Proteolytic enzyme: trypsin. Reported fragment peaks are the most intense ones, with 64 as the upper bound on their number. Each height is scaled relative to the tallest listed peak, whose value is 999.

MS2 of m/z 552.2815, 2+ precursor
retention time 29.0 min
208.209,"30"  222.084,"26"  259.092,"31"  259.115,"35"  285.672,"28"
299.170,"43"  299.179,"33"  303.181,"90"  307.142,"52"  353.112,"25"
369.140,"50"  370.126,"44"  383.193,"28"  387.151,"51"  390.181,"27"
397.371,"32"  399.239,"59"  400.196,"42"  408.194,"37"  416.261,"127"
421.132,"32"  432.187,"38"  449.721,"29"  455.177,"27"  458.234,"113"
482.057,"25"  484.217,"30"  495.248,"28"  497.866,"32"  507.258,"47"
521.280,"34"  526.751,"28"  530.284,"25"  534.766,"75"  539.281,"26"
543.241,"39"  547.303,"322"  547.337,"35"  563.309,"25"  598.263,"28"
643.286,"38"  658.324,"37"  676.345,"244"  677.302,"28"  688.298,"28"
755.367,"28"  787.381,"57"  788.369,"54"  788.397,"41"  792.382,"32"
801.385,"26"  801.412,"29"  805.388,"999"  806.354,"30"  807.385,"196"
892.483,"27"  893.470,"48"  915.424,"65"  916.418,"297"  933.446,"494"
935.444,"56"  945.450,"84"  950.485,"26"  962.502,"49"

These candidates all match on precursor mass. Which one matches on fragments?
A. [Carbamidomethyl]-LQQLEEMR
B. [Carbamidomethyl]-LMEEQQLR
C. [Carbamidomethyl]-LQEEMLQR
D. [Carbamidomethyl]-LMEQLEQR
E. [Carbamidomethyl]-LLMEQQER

Chosen: C ([Carbamidomethyl]-LQEEMLQR). Ion types: b and y; matched: 3 for A, 3 for B, 9 for C, 3 for D and 1 for E.

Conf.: 90%
Assignments:
  259.092 internal-EE
  299.170 b2
  303.181 y2
  369.140 internal-QEE-H2O
  387.151 internal-QEE
  399.239 y3-NH3
  416.261 y3
  547.303 y4
  676.345 y5
  688.298 b5
  787.381 y6-H2O
  788.369 y6-NH3
  801.385 b6
  805.388 y6
  916.418 y7-NH3
  933.446 y7